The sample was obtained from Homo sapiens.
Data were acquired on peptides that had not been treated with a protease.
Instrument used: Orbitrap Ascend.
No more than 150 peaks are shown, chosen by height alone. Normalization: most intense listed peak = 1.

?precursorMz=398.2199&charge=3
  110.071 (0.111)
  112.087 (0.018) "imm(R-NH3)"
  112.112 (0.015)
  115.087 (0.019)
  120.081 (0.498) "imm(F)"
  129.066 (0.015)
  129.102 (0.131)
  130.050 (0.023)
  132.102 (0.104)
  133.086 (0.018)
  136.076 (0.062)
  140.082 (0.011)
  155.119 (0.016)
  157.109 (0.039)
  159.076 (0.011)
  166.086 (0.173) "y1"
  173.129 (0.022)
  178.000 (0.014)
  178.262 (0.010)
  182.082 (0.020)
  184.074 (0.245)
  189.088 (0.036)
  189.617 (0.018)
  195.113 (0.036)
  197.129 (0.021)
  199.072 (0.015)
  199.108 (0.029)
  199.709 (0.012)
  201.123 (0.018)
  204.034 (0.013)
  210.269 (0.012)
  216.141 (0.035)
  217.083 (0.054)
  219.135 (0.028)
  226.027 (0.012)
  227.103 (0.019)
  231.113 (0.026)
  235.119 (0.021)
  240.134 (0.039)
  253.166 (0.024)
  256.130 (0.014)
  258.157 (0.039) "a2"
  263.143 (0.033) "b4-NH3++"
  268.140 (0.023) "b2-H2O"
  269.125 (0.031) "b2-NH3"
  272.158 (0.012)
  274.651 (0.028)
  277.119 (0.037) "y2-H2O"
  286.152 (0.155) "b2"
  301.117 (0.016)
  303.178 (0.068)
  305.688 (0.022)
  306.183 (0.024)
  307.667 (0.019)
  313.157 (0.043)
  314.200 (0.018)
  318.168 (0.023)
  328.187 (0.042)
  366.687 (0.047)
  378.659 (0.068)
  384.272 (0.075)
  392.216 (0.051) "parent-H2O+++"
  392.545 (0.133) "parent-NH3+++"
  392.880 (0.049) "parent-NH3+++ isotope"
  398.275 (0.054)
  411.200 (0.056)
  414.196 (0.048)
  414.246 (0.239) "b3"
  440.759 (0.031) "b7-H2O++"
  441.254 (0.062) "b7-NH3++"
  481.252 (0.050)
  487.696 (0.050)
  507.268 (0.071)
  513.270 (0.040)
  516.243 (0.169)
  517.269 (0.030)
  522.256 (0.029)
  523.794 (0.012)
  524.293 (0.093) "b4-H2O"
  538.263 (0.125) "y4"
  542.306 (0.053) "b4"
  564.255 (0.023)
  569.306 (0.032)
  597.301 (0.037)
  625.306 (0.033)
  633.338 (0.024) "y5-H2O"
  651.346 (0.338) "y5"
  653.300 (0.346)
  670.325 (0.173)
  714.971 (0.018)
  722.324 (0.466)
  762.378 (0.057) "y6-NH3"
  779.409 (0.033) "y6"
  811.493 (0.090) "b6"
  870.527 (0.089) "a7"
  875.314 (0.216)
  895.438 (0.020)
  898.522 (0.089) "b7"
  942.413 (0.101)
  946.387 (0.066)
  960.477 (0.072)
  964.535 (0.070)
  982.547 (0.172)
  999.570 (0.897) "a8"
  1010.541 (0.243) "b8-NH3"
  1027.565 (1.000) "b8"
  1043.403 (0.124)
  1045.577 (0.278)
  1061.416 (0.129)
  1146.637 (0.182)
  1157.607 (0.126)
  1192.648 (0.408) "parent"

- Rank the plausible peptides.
  REKQLRSEF, 99%

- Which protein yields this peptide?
  Plectin (PLEC, Q15149), residues 517 to 525.

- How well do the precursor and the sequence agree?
  The theoretical value, m/z 398.2193, yields a relative error of +1.5 ppm.